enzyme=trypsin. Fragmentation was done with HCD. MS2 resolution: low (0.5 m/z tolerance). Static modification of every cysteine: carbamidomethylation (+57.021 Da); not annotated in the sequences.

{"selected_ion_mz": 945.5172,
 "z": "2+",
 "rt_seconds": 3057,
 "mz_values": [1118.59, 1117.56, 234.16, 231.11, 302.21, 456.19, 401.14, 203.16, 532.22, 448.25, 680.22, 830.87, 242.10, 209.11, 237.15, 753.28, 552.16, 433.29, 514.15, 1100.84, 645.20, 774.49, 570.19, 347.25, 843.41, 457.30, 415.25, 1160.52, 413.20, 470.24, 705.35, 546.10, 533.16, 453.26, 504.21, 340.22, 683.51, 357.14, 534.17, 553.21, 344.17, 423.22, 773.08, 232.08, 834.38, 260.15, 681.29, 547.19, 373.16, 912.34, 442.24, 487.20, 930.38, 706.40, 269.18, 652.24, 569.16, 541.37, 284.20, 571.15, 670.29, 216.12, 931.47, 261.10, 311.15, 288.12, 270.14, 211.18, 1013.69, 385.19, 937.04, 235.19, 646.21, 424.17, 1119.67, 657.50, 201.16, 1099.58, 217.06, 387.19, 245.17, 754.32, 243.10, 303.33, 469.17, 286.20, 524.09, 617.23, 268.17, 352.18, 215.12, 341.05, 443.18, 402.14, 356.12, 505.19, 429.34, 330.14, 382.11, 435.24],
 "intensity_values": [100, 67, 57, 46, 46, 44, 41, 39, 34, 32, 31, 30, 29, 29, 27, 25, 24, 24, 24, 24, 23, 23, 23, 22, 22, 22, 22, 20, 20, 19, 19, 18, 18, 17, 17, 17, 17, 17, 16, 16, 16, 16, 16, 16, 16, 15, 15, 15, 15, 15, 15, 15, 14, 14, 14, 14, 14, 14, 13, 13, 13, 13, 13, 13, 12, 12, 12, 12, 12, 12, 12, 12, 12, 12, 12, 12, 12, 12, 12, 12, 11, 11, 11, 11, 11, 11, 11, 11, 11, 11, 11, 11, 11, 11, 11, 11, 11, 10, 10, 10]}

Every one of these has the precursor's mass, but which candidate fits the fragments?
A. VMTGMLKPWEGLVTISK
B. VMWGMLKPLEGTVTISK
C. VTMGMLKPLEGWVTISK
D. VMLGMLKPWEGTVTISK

Choice D (VMLGMLKPWEGTVTISK).

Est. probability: 99%
Annotation: y2 +SK at 234.16; y3 +I at 347.25; y4 +T at 448.25; y7 +GTV at 705.35; y8 +E at 834.38; y10 +PW at 1117.56; y12(2+) +LK at 680.22; b2 +VM at 231.11; b3 +L at 344.17; b4 +G at 401.14; b5 +M at 532.22; y2-H2O at 216.12; y3-NH3 at 330.14; y10-H2O at 1099.58; b5-H2O at 514.15; a2 at 203.16; a4 at 373.16; a5 at 504.21; b4 13C at 402.14